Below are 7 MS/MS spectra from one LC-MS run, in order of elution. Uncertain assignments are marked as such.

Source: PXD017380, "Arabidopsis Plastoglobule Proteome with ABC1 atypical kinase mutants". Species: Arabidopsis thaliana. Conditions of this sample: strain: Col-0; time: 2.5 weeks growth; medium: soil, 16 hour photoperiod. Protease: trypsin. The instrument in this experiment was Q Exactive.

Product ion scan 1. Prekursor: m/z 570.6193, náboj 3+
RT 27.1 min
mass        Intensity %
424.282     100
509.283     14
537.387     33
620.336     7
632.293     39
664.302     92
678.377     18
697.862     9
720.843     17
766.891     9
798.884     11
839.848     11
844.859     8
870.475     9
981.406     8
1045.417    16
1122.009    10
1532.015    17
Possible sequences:
1) LGVIPK[Carbamidomethyl]YAGDESEM[Oxidation]K	0.40
Labelled peaks:
y11-CH4SO++	632.293
y11++	664.302
y12++	720.843
y14++	798.884
y9	1045.417

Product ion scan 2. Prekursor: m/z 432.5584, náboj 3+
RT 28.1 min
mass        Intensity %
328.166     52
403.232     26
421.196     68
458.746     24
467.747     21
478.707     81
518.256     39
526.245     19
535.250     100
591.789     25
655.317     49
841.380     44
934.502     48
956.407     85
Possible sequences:
1) ILLDGEHDIDR	0.99
Labelled peaks:
y5++	328.166
y3	403.232
y7++	421.196
y8++	478.707
y4	518.256
y9-H2O++	526.245
y9++	535.250
y10++	591.789
y5	655.317
y7	841.380
y8	956.407

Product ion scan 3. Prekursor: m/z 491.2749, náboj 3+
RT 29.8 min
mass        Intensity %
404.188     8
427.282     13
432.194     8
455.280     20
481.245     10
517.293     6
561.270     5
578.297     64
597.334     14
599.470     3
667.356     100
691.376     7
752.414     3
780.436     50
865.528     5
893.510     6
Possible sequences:
1) RAQVPDILPGNYK at M+1	0.90
Labelled peaks:
a4	427.282
b4	455.280
y4	481.245
y5-NH3	561.270
y5	578.297
b6	667.356
y6	691.376
b7	780.436
a8	865.528
b8	893.510

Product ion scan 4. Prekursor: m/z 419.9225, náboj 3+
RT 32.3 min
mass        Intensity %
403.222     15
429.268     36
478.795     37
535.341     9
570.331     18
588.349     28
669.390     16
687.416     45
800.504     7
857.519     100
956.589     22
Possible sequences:
1) TSLVGIVK[Carbamidomethyl]DIR	0.75
Labelled peaks:
y3	403.222
y7++	429.268
y8++	478.795
y9++	535.341
y4-H2O	570.331
y4	588.349
y5	687.416
y6	800.504
y7	857.519
y8	956.589

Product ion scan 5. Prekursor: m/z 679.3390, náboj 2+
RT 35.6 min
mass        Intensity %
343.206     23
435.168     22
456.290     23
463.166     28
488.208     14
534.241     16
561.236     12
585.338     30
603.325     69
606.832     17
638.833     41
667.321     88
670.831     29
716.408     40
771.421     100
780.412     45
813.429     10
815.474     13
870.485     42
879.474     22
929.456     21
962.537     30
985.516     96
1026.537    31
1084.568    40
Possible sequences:
1) SGEVDVWEIAPR	0.99
Labelled peaks:
y3	343.206
y4	456.290
b5	488.208
y5	585.338
precursor-NH3++	670.831
y6	771.421
y7	870.485
y8	985.516
y9	1084.568

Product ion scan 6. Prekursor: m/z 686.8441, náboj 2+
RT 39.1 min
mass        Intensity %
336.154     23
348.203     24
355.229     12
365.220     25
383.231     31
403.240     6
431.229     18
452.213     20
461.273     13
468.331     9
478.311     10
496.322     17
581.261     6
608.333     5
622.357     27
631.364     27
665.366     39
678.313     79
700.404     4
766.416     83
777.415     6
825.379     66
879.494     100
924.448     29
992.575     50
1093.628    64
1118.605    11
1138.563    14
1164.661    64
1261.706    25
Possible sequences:
1) SFTLVFPESW[Dioxidation]K	0.85
Labelled peaks:
b3	336.154
b4-H2O	431.229
y3	452.213
int. FTLV	461.273
y4	581.261
y5	678.313
y6	825.379
y7	924.448
y9	1138.563

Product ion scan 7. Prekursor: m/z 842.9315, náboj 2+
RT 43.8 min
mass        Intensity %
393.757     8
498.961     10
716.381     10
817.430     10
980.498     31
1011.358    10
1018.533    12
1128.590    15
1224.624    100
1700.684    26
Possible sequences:
1) ELAFPFYTLEDAIR	0.90
Labelled peaks:
y6	716.381
y7	817.430
y8	980.498
y10	1224.624